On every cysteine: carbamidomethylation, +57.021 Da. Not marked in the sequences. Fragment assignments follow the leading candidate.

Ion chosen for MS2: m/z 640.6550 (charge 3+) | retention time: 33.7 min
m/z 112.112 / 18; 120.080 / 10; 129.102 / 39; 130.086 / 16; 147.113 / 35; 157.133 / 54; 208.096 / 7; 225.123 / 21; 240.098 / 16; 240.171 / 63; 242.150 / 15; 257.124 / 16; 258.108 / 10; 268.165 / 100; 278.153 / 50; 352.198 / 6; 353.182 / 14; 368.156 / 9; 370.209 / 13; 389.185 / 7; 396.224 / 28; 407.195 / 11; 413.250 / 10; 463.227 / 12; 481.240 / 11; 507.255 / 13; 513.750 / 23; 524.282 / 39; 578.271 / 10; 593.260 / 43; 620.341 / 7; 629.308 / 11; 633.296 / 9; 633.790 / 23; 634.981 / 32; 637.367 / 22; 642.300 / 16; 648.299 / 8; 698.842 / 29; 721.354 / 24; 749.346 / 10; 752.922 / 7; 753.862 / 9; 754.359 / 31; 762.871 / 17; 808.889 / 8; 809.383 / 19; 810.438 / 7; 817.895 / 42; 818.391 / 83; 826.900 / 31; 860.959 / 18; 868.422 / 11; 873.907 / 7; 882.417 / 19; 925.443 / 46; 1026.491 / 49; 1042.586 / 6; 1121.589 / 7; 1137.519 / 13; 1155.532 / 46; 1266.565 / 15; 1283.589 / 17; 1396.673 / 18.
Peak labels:
147.113,y1
278.153,y2
407.195,y3
593.260,y5
721.354,y6
868.422,y7
925.443,y8
463.227,y8^2+
1026.491,y9
513.750,y9^2+
1155.532,y10
578.271,y10^2+
1283.589,y11
642.300,y11^2+
1396.673,y12
698.842,y12^2+
762.871,y13^2+
826.900,y14^2+
268.165,b2
396.224,b3
524.282,b4
637.367,b5
129.102,y1-H2O
130.086,y1-NH3
389.185,y3-H2O
1137.519,y10-H2O
1266.565,y11-NH3
633.296,y11-H2O^2+
633.790,y11-NH3^2+
753.862,y13-H2O^2+
754.359,y13-NH3^2+
817.895,y14-H2O^2+
818.391,y14-NH3^2+
882.417,y15-NH3^2+
507.255,b4-NH3
620.341,b5-NH3
112.112,a1
240.171,a2
634.981,precursor-NH3^3+
240.098,QE-H2O internal
242.150,QL internal
257.124,QQ internal
258.108,QE internal
370.209,QQL internal
120.080,Imm-F
Rank 1: (+26.02)-LQQQLQETGFKGEEMK - 0.75
Measured neutral mass: 1918.943 Da

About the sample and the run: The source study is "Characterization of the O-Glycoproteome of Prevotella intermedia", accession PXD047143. This sample is of Prevotella intermedia ATCC 25611 = DSM 20706 origin. Conditions of this sample: strain: ATCC 25611. Proteolysis was carried out with trypsin. Spectra were acquired on Orbitrap Fusion Lumos.